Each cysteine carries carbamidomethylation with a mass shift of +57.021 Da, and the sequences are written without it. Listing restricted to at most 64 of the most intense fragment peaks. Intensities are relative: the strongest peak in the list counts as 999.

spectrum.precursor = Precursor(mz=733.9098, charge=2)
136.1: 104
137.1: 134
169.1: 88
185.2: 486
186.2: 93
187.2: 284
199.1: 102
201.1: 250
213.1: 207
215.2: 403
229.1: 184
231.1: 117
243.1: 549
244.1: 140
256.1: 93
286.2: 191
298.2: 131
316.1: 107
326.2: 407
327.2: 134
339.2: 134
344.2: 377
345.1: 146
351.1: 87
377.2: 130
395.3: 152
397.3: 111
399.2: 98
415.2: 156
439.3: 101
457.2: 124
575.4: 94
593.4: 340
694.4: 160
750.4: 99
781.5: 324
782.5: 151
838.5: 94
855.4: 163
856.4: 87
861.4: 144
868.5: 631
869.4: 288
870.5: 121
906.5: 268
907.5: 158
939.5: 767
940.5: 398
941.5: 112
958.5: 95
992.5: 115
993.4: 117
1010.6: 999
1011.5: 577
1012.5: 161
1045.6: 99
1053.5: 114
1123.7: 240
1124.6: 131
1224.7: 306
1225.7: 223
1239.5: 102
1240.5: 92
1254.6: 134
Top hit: IETIAASSTPTPIR[Label:13C(6)15N(4)], probability 0.99
Chemical formula: C57[13C]6H109N13[15N]4O22
Calculated monoisotopic mass: 1465.8016 Da
Share of listed intensity explained: 63%
From protein: Arf-GAP with GTPase, ANK repeat and PH domain-containing protein 3 (AGAP3, Q96P47)
Position in protein: 316-329
Observed mass: 1465.805 Da
Order not shown by the fragments: I1-E2, P10-T11
Fragment assignments:
185.2	y1
215.2	a2
243.1	b2
298.2	y2
316.1	a3
326.2	b3-H2O
344.2	b3
377.2	y3-H2O
395.3	y3
439.3	b4-H2O
457.2	b4
575.4	y5-H2O
593.4	y5
694.4	y6
781.5	y7
782.5	y7 iso1
868.5	y8
869.4	y8 iso1
939.5	y9
940.5	y9 iso1
992.5	y10-H2O
1010.6	y10
1011.5	y10 iso1
1123.7	y11
1124.6	y11 iso1
1224.7	y12
1225.7	y12 iso1

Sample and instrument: The biological material was derived from Homo sapiens. The mass spectrometer was Orbitrap Fusion. Expect fragment mass errors of up to 0.5 m/z.